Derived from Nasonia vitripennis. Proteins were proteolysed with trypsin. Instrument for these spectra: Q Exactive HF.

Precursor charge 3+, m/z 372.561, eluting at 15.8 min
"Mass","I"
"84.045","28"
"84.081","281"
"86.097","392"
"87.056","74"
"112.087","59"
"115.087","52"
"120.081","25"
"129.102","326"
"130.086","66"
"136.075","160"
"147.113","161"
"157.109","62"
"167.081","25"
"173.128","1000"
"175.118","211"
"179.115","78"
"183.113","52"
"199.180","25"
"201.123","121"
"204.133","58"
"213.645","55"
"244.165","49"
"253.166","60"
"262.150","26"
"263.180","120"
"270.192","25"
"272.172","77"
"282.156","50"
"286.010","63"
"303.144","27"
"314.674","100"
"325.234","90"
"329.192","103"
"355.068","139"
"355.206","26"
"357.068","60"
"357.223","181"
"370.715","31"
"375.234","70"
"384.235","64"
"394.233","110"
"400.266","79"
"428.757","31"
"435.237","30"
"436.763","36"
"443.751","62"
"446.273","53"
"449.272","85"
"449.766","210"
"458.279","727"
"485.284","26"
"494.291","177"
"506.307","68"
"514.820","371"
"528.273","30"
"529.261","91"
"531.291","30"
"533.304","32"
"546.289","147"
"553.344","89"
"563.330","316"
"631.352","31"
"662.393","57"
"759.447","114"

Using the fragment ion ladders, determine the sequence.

The precursor ion (m/z 372.561, charge 3+) has a neutral mass of 1114.661 Da.

In the y series, reading runs from the C-terminus and begins at water plus a proton (19.018):
y1 147.113: +128.095 = K
y2 244.165: +97.052 = P
y3 400.266: +156.101 = R
y4 563.330: +163.064 = Y
y5 662.393: +99.063 = V
y6 759.447: +97.054 = P
Last y ion to whole peptide (MH+): 356.22 = a gap of unknown composition

b series, N-terminal end first, starting from the mass of a proton (1.007):
b2 201.123: +200.116 = a mass that would fit L/I + S, or T + V
b3 357.223: +156.100 = R
b5 553.344: +196.121 = a mass that would fit P + V

So far the sequence reads <gap 200.116>RPVYRPK, with masses in place of the unread parts.

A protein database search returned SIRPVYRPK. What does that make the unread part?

200.116 = SI (calculated 200.116)
Its calculated mass is 1114.661 Da, and the precursor gives 1114.661.

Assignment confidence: firm
Fragment matches: y1 at 147.113; y2 at 244.165; y3 at 400.266; y4 at 563.330; y5 at 662.393; y6 at 759.447; y7 2+ at 458.279; y8 2+ at 514.820; b2 at 201.123; b3 at 357.223; b3 2+ at 179.115; b5 at 553.344; b7 2+ at 436.763; b8 2+ at 485.284; y1-H2O at 129.102; y1-NH3 at 130.086; y7-NH3 2+ at 449.766; y8-NH3 2+ at 506.307; b2-H2O at 183.113; a2 at 173.128; int IR at 270.192; K-NH3 immonium at 84.081; L/I immonium at 86.097; R-NH3 immonium at 112.087; Y immonium at 136.075